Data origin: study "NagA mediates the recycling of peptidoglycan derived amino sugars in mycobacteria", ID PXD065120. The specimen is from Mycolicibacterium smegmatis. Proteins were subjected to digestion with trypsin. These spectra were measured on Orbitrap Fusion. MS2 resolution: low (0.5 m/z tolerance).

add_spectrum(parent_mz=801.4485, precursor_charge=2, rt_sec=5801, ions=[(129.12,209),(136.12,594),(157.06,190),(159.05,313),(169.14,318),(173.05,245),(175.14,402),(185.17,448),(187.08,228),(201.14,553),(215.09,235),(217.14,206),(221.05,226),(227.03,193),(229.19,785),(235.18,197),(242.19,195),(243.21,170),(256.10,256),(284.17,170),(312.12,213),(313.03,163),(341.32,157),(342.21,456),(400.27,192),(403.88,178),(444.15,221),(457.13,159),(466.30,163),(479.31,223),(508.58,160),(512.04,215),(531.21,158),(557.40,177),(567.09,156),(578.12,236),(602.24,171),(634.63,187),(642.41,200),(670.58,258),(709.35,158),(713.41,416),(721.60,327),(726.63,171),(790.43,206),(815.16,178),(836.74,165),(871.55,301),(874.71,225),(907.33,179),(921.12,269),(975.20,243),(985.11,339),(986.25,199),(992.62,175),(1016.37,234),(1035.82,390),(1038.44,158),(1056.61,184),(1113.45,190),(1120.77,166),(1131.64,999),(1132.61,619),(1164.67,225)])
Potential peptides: {"VELEPGTYAGLLALR": "99%"}
PTMs: none
Monoisotopic mass: 1600.8825 Da
Mass error: -0.0 ppm
Observed mass: 1600.882 Da
Assigned peaks: 1131.64 y11 | 229.19 b2 | 1132.61 y11 iso1 | 136.12 immonium Y | 201.14 a2 | 342.21 b3 | 713.41 y7 | 175.14 y1 | 642.41 y6 | 157.06 y1-H2O | 341.32 y3-H2O